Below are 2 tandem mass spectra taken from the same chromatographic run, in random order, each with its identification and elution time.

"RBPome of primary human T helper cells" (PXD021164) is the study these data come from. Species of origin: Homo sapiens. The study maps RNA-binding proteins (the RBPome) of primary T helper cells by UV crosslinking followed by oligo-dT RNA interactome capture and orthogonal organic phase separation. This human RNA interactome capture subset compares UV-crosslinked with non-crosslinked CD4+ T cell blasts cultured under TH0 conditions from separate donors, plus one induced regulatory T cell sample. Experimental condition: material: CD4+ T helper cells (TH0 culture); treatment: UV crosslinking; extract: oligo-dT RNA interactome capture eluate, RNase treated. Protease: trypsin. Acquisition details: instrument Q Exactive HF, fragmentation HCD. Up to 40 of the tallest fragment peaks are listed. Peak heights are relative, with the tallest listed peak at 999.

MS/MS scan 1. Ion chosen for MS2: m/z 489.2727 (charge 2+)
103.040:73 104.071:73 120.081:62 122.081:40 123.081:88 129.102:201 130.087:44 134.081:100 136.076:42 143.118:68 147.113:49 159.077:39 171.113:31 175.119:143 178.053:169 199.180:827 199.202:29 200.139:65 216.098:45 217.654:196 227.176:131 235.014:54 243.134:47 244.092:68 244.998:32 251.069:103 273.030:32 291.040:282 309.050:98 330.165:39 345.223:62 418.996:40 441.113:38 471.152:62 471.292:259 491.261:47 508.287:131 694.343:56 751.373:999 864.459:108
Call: LIGE[Carbamidomethyl]YGLR
ID confidence: 90%
Alternatives: none
Labelled peaks: 136.08 [imm(Y)]; 143.12 [internal-IG-28]; 171.11 [internal-IG]; 175.12 [y1]; 199.18 [a2]; 216.10 [internal-GE[Carbamidomethyl]-28]; 227.18 [b2]; 244.09 [internal-GE[Carbamidomethyl]]; 345.22 [y3]; 491.26 [y4-17]; 508.29 [y4]; 694.34 [y5]; 751.37 [y6]; 864.46 [y7]
tR = 69.4 min

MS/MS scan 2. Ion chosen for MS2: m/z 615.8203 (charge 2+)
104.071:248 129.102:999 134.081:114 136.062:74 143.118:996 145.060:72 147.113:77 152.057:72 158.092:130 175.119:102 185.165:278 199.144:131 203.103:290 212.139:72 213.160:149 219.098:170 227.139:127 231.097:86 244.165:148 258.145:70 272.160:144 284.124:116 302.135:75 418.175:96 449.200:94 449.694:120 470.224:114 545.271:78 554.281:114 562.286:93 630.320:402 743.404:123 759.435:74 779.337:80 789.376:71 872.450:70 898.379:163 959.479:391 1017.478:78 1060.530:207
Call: [Carbamidomethyl]-ITSEIPQTER
ID confidence: 85%
Alternatives: none
Labelled peaks: 143.12 [a1]; 158.09 [y1-17]; 175.12 [y1]; 244.17 [a2]; 272.16 [b2]; 470.22 [b4-18]; 630.32 [y5]; 743.40 [y6]; 872.45 [y7]; 959.48 [y8]; 1060.53 [y9]
tR = 48.2 min